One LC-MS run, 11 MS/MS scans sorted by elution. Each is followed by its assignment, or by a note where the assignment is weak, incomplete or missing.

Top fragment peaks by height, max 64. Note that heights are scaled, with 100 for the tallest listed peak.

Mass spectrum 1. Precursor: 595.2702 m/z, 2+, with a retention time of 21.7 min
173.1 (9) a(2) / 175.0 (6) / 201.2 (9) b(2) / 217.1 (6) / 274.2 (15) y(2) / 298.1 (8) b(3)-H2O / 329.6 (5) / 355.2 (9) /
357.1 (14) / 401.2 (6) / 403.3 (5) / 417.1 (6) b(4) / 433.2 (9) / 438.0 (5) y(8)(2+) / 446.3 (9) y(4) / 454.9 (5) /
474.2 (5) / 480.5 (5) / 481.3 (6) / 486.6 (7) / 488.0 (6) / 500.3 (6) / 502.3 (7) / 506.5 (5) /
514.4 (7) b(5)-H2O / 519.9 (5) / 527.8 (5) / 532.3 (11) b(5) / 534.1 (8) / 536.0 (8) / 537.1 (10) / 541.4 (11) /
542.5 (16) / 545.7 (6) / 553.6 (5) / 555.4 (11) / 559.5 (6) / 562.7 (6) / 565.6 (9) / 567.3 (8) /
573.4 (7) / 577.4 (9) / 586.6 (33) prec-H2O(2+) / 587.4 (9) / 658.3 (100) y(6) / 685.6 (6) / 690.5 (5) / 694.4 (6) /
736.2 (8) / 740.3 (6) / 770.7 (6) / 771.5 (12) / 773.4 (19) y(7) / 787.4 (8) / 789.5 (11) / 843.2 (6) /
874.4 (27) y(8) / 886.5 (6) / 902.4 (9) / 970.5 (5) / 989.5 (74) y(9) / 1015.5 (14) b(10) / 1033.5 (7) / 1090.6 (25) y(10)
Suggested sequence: VTDTDPN(deam)GDVR
Conf.: 0.95

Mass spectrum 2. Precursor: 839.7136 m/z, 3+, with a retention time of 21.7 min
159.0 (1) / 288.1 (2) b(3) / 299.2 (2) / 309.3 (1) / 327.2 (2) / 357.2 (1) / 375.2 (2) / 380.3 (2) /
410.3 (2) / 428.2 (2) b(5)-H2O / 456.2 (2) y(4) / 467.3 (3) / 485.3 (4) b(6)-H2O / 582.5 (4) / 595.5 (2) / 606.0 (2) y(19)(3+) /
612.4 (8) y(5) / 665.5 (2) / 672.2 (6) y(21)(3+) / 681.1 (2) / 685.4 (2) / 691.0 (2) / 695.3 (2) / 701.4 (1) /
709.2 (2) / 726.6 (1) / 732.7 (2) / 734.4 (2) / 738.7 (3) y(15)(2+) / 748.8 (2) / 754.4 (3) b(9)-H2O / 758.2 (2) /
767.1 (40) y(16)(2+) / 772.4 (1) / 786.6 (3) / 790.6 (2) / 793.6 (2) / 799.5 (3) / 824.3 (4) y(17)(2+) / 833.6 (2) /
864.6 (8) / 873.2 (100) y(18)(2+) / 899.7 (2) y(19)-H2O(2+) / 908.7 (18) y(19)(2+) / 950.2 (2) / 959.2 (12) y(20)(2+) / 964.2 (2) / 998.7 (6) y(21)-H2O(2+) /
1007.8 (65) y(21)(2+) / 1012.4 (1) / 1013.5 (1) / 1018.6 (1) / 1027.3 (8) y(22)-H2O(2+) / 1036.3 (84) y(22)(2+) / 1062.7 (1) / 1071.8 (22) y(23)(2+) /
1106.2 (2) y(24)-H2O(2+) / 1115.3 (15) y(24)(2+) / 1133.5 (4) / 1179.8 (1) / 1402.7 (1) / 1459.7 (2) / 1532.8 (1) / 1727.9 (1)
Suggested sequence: TGESAGPTAPDGSNSSAGSASDRPSPR at M+1
Conf.: 0.99

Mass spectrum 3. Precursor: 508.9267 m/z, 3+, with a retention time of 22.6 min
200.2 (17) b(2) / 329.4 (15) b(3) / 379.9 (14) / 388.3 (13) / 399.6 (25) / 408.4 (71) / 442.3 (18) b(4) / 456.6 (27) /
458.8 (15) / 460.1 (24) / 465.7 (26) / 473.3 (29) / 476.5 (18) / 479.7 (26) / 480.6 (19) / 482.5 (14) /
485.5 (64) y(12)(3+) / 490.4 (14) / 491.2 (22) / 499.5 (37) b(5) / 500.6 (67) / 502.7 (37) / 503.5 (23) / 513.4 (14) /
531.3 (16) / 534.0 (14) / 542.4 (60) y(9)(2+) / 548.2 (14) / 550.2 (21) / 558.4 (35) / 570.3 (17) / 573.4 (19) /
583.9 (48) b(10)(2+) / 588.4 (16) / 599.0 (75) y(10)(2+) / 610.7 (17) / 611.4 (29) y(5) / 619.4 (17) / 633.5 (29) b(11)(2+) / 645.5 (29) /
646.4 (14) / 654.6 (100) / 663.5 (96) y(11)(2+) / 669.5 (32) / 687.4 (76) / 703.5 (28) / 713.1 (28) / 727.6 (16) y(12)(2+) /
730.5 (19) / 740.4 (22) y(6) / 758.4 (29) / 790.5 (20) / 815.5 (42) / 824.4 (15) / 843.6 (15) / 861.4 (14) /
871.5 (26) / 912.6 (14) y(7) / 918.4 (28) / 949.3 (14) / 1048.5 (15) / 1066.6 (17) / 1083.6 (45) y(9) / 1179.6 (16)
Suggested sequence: AKELGND(cam)EHDVLK
Conf.: 0.55
Close rivals: AKELGNDE(cam)HDVLK - 0.10; AKELGNDEHD(cam)VLK - 0.05
Positional isomers that this scan does not fully resolve.

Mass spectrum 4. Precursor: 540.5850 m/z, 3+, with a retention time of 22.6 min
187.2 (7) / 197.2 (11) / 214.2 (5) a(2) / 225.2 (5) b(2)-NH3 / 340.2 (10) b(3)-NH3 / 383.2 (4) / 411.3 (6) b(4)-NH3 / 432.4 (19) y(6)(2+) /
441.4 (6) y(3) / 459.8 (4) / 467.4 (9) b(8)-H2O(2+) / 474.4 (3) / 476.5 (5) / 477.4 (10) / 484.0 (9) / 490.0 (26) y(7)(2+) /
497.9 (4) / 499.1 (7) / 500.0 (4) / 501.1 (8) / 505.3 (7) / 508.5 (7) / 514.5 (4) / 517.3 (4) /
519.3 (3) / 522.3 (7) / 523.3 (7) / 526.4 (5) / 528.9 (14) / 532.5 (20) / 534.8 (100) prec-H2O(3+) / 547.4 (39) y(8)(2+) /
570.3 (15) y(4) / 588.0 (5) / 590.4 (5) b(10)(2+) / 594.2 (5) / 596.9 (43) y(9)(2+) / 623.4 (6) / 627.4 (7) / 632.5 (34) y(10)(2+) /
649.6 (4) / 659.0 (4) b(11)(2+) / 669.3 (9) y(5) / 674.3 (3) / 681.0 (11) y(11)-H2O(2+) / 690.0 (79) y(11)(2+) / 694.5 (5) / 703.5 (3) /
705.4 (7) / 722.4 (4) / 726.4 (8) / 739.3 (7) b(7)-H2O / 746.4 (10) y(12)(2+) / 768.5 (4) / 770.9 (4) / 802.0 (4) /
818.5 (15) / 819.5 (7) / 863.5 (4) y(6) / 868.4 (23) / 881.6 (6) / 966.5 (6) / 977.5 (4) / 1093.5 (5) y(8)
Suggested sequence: QLDAVDDH(cam)VEHER
Conf.: 0.65
Close rivals: QLDAVDDHVE(cam)HER - 0.05
Positional isomers that this scan does not fully resolve.

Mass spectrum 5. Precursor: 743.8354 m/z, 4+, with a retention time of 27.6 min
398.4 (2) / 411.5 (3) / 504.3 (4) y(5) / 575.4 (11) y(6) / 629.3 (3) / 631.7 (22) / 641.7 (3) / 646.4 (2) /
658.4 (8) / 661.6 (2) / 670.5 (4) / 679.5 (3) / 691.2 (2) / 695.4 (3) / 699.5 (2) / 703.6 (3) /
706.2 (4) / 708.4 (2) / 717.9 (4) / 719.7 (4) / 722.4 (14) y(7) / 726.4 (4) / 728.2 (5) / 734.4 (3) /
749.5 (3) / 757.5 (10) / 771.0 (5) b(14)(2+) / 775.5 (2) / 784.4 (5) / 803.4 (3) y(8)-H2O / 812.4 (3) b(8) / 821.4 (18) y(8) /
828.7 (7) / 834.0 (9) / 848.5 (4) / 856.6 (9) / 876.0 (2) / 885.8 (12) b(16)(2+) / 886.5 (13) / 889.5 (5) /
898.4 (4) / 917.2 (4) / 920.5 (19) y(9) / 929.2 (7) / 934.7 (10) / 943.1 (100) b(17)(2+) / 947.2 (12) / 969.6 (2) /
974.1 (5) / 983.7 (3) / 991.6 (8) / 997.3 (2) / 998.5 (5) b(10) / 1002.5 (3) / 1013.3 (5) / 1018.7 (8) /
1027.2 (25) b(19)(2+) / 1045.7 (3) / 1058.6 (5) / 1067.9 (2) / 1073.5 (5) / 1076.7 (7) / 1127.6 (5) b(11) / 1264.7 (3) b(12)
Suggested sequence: ARDNAGNIADEHFQ(deam)DDNPAVVM(ox)ANSGAR
Conf.: 0.85
Close rivals: ARDNAGNIADEHFQDDN(deam)PAVVM(ox)ANSGAR - 0.10
Positional isomers that this scan does not fully resolve.

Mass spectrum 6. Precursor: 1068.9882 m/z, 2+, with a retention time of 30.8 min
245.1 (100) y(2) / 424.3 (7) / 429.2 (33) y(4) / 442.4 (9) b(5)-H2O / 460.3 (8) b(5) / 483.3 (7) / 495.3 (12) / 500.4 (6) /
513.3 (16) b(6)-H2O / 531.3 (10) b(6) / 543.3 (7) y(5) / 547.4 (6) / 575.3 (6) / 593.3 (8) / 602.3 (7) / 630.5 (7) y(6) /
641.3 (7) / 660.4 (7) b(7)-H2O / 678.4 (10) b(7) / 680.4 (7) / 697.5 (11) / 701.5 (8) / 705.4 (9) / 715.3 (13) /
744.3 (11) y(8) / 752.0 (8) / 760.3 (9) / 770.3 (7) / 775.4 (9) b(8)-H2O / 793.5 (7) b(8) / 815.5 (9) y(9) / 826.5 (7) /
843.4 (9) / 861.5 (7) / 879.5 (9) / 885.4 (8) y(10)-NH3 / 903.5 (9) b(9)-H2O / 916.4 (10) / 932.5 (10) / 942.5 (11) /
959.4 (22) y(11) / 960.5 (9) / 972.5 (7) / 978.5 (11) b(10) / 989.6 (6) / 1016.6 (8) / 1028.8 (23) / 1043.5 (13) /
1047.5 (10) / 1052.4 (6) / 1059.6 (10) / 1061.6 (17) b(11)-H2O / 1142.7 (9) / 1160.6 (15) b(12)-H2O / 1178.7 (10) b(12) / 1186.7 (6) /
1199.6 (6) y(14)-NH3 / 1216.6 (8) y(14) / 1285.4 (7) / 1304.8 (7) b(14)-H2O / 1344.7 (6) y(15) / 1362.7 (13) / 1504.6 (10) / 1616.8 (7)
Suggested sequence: SITGTAFDQGTVGSAGGSNPSPQ(deam)
Conf.: 0.90

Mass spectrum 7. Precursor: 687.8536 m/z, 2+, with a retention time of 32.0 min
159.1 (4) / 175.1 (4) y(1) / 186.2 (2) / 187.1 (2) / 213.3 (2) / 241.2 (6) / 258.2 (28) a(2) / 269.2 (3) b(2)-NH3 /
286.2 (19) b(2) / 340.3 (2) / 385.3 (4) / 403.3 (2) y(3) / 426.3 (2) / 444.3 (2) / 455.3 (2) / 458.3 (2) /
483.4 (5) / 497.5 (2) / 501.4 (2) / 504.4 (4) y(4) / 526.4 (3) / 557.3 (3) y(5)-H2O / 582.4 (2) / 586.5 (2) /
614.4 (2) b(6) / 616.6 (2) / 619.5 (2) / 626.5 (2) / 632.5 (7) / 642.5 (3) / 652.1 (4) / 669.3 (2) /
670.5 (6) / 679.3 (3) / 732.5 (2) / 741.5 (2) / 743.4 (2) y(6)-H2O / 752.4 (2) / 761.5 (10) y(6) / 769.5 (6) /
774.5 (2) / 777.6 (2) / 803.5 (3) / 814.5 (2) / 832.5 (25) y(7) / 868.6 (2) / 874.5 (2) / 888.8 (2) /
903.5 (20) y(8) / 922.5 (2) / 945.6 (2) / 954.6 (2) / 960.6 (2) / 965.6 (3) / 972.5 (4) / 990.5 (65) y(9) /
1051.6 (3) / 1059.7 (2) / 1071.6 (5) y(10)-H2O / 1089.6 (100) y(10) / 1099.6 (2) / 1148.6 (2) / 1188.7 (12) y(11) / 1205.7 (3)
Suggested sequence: WVVSAAE(cam)ATLDR
Conf.: 0.40
Close rivals: WVVSAAEATLD(cam)R - 0.25
Positional isomers that this scan does not fully resolve.

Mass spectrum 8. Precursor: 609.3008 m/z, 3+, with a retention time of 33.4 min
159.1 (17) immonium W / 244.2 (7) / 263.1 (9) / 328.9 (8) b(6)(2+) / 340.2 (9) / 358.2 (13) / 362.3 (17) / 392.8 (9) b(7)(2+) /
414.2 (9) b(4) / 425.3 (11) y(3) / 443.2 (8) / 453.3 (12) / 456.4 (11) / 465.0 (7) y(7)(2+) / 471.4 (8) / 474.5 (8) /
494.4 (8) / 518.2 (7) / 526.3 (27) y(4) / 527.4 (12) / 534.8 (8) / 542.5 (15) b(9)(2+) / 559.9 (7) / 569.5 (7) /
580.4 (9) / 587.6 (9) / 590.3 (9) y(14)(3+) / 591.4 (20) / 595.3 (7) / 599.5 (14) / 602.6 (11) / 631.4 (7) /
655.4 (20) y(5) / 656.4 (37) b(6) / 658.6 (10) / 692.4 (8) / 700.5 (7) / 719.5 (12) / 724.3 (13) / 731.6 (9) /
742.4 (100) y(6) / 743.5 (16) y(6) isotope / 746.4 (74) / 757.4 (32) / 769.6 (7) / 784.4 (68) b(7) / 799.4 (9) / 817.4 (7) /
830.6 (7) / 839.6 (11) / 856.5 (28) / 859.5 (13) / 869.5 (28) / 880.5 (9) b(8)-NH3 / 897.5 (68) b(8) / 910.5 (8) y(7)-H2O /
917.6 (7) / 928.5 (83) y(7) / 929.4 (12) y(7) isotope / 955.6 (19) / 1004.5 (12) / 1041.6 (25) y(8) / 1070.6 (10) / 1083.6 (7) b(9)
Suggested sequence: GRAELEQLWSETSYR at M+1
Conf.: 0.99

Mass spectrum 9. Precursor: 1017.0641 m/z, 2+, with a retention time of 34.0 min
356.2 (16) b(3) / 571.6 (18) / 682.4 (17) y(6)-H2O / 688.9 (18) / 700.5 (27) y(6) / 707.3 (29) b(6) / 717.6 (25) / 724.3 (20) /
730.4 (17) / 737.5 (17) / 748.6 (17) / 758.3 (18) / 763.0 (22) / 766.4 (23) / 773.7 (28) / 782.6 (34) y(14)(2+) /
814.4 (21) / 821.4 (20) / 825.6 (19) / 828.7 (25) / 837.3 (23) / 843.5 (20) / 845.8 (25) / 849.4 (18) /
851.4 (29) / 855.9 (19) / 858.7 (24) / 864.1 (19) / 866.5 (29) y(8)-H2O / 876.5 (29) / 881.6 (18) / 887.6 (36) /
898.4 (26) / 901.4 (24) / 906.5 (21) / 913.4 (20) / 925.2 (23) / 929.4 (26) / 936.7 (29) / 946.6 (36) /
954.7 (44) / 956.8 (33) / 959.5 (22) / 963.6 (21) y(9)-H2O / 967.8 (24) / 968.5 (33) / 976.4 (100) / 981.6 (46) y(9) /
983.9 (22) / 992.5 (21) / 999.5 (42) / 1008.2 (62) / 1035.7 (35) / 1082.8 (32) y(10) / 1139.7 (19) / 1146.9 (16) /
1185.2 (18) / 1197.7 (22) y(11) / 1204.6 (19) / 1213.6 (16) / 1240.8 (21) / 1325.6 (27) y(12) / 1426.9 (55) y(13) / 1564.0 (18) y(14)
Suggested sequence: ILEIHTQDTPLAPDVTLR at M+1
Conf.: 0.90

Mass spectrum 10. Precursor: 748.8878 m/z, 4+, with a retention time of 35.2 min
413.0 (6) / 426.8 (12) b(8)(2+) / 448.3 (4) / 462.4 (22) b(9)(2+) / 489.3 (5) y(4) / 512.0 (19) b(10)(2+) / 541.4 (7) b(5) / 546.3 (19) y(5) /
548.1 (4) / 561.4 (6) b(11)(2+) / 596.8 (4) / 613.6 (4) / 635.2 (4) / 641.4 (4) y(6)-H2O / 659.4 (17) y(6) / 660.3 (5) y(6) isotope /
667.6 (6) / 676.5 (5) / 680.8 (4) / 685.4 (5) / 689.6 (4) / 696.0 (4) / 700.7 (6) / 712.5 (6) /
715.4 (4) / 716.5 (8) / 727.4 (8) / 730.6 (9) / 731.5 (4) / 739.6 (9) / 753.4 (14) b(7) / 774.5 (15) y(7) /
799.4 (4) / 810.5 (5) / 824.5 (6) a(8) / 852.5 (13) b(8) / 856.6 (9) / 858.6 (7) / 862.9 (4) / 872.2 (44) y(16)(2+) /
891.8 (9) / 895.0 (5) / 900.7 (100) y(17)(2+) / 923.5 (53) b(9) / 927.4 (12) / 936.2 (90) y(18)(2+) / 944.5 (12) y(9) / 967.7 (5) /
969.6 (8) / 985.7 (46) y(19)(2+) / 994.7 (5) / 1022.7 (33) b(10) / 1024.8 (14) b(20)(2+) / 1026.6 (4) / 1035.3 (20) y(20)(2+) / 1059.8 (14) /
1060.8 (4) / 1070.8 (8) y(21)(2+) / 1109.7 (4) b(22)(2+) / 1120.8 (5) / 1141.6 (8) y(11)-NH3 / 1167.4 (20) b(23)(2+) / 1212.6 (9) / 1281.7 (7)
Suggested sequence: LRDGVPDVAVVAGPTDRDVDAVDLGGWAR at M+1
Conf.: 0.99

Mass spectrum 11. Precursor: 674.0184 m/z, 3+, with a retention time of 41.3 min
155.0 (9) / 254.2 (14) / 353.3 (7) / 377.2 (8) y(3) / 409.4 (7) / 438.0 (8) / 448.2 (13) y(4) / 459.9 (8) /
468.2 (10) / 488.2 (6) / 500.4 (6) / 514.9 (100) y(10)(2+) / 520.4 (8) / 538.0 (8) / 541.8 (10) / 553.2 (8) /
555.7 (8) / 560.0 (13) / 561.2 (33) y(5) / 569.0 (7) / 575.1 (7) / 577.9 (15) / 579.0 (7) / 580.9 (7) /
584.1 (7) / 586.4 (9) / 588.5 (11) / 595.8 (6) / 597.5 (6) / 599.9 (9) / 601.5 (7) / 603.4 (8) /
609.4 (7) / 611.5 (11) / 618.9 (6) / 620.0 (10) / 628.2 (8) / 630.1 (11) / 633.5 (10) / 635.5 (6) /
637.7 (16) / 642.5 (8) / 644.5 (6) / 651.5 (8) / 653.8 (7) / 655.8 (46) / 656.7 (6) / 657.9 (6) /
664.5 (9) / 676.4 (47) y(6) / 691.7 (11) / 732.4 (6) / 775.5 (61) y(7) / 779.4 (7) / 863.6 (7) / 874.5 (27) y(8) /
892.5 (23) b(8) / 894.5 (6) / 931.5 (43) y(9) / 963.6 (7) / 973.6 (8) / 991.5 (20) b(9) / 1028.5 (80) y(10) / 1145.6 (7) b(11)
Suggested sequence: VLMQDFTGVPGVVDLAAMR at M+1
Conf.: 0.99

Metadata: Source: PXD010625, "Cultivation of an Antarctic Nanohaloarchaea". Sample conditions: run type: fraction series; organism: Candidatus Nanohaloarchaeum antarcticus with Halorubrum lacusprofundi (enrichment co-culture); material: cells (whole cell protein extract); extract: SDS-PAGE gel slice, in-gel trypsin digest; fraction: gel slice 95-175 kDa. Proteins were digested with trypsin. For these measurements the instrument was Orbitrap Fusion Lumos. Fragment masses are of low resolution, good to about 0.5 m/z.